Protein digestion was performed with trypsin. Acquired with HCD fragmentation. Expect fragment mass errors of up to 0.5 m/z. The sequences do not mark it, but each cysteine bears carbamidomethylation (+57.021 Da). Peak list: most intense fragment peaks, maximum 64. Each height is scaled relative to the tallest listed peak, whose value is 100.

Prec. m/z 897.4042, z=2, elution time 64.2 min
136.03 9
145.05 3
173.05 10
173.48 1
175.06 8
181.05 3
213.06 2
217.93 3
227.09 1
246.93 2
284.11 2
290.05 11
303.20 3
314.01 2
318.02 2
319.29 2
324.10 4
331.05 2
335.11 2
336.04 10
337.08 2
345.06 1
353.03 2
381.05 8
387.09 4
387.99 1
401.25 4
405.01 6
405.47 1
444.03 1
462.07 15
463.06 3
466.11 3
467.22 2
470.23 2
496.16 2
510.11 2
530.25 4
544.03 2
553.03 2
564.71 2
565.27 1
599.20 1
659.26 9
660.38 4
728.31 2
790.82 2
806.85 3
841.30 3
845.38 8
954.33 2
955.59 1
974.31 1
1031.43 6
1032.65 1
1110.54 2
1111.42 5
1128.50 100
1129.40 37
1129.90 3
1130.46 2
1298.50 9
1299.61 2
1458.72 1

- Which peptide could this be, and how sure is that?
  [+43.0058]-EYCGIPGEADEELLR (prob. 0.90)

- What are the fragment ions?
  - 136.03: immonium Y
- 145.05: a_1
- 173.05: b_1
- 175.06: y_1
- 318.02: b_2-H2O
- 336.04: b_2
- 401.25: y_3
- 530.25: y_4
- 659.26: y_5
- 660.38: y_5 M+1
- 845.38: y_7
- 1031.43: y_9
- 1111.42: y_10-NH3
- 1128.50: y_10
- 1129.40: y_10 M+1
- 1298.50: y_12
- 1299.61: y_12 M+1

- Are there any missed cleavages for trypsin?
  There are none.

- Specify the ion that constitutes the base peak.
  The ion y_10 gives the peak at m/z 1128.50; it corresponds to the last 10 residues (PGEADEELLR), charge 1+.

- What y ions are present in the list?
  y1, y3, y4, y5, y7, y9, y10 and y12.